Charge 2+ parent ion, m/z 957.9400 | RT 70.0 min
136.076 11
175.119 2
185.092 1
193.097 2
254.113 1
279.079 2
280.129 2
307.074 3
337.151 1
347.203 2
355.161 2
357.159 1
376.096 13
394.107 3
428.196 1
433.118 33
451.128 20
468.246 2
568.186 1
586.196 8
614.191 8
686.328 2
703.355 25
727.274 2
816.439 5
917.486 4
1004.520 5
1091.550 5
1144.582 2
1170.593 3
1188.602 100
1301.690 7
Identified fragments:
m/z 175.119: y1 +R
m/z 347.203: y3 +AT
m/z 703.355: y6 +PC[Carbamidomethyl]V
m/z 816.439: y7 +L
m/z 917.486: y8 +T
m/z 1004.520: y9 +S
m/z 1091.550: y10 +S
m/z 1188.602: y11 +P
m/z 1301.690: y12 +L
m/z 307.074: b2 +C[Pyro-carbamidomethyl]Y
m/z 394.107: b3 +S
m/z 451.128: b4 +G
m/z 614.191: b5 +Y
m/z 727.274: b6 +L
m/z 686.328: y6-NH3
m/z 1170.593: y11-H2O
m/z 376.096: b3-H2O
m/z 433.118: b4-H2O
m/z 279.079: a2
m/z 586.196: a5
m/z 185.092: internal PS
m/z 357.159: internal PC[Carbamidomethyl]V
m/z 428.196: internal PC[Carbamidomethyl]VA
m/z 136.076: imm Y
Putative peptide: C[Pyro-carbamidomethyl]YSGYLPSSTLPC[Carbamidomethyl]VATR (confidence 75%)

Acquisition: Sample: Schistosoma mansoni. Sample details: material: esophageal fragment; time: adult, 45 days after mouse infection. Peptides were produced with trypsin as the protease.